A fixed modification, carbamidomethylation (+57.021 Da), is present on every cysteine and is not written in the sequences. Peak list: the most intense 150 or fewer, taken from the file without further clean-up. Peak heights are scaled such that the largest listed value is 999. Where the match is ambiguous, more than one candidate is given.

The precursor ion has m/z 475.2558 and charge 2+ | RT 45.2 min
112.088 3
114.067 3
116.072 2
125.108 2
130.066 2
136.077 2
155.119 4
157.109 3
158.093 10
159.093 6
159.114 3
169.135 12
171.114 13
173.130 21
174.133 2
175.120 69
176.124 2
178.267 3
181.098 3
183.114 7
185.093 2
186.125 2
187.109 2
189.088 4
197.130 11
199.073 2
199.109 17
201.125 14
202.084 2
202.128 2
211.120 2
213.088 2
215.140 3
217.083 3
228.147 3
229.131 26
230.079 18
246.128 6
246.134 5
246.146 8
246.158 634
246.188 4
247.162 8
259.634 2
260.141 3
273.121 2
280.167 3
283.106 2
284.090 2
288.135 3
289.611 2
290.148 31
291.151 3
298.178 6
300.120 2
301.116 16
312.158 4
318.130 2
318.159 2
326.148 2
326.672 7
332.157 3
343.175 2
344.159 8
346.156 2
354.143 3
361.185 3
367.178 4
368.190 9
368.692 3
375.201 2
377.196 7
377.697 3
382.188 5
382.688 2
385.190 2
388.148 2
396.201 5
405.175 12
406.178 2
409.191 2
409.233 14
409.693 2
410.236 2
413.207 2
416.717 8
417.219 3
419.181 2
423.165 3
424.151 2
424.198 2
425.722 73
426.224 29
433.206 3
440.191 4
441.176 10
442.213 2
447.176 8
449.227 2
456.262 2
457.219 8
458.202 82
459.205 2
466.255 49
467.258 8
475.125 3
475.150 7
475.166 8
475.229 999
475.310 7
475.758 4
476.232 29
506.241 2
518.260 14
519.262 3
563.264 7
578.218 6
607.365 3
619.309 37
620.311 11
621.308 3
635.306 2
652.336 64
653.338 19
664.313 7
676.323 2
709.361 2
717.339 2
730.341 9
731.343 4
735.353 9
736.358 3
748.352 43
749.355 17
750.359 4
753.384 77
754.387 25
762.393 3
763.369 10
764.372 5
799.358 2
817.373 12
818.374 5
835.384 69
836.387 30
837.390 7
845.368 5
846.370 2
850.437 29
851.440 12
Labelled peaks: imm(R-17) 112.088, y1-18 157.109, y1-17 158.093, imm(W) 159.093, a2 169.135, y1 175.120, y1 M+1 176.124, b2 197.130, b3-18 280.167, b3 298.178, y5-17^2+ 318.159, y5^2+ 326.672, PTW-18 internal 367.178, y6-18^2+ 368.190, y6-18^2+ M+1 368.692, y6^2+ 377.196, y6^2+ M+1 377.697, PTW internal 385.190, y3 409.233, y3 M+1 410.236, y7-18^2+ 416.717, y7-18^2+ M+1 417.219, y7^2+ 425.722, y7^2+ M+1 426.224, PTWG internal 442.213, y4-17 449.227, y4 466.255, y4 M+1 467.258, y5-17 635.306, y5 652.336, y5 M+1 653.338, PTWGPH internal 676.323, y6 753.384, y6 M+1 754.387, y7 850.437, y7 M+1 851.440
Ranked matches:
  VPTWGPHR, firm, 99%
Formula: C44H64N14O10; Theoretical neutral mass: 948.4930 Da; Backbone bonds with an ion: 6 of 7; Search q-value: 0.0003; Protein's organism: Rhizobium etli
Likely interfering peptide: DHGHMLATGMEAR/3 at m/z 475.89, with y2 246.158, y3 375.201, b4 447.176, y4 506.241, y5 563.264, b5 578.218, y6 664.313, y7 735.353

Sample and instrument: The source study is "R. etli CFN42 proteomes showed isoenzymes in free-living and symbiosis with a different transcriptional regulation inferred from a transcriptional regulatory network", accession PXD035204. The specimen is from Rhizobium etli CFN 42. Enzyme: trypsin. Instrument = LTQ; fragmentation = HCD.